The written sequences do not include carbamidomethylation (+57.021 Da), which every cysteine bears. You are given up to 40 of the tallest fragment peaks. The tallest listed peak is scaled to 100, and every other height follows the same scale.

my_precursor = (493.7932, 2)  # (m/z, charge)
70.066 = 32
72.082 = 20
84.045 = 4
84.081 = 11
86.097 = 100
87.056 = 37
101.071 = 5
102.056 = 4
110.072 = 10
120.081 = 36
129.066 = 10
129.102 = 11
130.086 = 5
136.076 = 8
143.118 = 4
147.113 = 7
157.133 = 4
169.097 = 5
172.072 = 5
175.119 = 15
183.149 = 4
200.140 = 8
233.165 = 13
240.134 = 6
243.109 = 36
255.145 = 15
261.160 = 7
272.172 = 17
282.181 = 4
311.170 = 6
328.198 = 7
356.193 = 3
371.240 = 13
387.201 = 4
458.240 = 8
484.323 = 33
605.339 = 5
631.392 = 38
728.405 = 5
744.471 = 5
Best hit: AGNLFIVPR (0.99)
Mods: none | Molecular formula: C46H75N13O11 | Calculated monoisotopic mass: 985.5709 Da | Intensity explained: 78% | Cleavages seen: 7 of 8 | Observed mass: 985.572 Da | Order taken from the database: A1-G2
Annotated peaks:
  175.119 y1
  272.172 y2
  371.240 y3
  484.323 y4
  631.392 y5
  744.471 y6
  129.066 b2
  243.109 b3
  356.193 b4
  255.145 y2-NH3
  101.071 a2
  328.198 a4
  172.072 internal GN
  233.165 internal LF-CO
  261.160 internal LF
  70.066 imm. P
  72.082 imm. V
  86.097 imm. L/I
  87.056 imm. N
  120.081 imm. F

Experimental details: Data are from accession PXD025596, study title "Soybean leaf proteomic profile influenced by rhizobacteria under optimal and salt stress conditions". Species of origin: Glycine max. Sample details: material: leaf; setting: growth chamber, vermiculite; time: 28 days after planting. The digesting enzyme was trypsin. Acquired on Q Exactive HF.